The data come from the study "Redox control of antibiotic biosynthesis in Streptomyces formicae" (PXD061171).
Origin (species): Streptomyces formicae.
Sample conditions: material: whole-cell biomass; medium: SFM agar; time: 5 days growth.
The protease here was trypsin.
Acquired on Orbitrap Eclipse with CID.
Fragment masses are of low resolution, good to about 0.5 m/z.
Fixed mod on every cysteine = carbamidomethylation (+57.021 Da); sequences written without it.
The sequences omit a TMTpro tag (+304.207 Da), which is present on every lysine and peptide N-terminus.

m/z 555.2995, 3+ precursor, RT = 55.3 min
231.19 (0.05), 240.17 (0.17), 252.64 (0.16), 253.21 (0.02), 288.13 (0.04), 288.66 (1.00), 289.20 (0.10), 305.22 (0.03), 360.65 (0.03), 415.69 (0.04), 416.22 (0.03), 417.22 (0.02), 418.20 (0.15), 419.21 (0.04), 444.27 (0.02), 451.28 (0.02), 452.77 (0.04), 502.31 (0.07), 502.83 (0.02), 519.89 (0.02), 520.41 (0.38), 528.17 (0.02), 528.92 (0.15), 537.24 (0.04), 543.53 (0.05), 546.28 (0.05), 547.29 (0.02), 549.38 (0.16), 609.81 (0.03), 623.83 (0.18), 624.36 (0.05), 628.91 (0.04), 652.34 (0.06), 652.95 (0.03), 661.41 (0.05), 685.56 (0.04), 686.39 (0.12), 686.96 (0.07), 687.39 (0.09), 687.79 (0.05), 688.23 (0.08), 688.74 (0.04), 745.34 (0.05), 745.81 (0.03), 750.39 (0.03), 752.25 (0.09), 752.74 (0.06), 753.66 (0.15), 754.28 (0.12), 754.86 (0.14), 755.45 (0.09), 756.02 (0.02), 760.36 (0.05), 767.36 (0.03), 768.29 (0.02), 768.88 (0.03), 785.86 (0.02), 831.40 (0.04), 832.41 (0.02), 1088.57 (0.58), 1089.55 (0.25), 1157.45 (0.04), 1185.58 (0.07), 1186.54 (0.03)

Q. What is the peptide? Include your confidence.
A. RDGSLAVNEGWR
Confidence in the match: 99%

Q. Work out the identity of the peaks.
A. b2++ = 288.66; y7++ = 416.22; y3 = 418.20; y3 iso1 = 419.21; b6++ = 452.77; b7++ = 502.31; prec-H2O+++ = 549.38; b9++ = 623.83; b10++ = 652.34; y5 = 661.41; y6 = 760.36; y7 = 831.40; y7 iso1 = 832.41; y10 = 1088.57; y10 iso1 = 1089.55

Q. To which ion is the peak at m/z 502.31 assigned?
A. The peak at m/z 502.31 comes from b7++, that is, the first 7 residues (RDGSLAV), charge 2+.

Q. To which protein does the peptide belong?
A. non-specific serine/threonine protein kinase (KY5_2389c, A0A291Q7F2), residues 753 to 764.

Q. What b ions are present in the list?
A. b2, b6, b7, b9 and b10.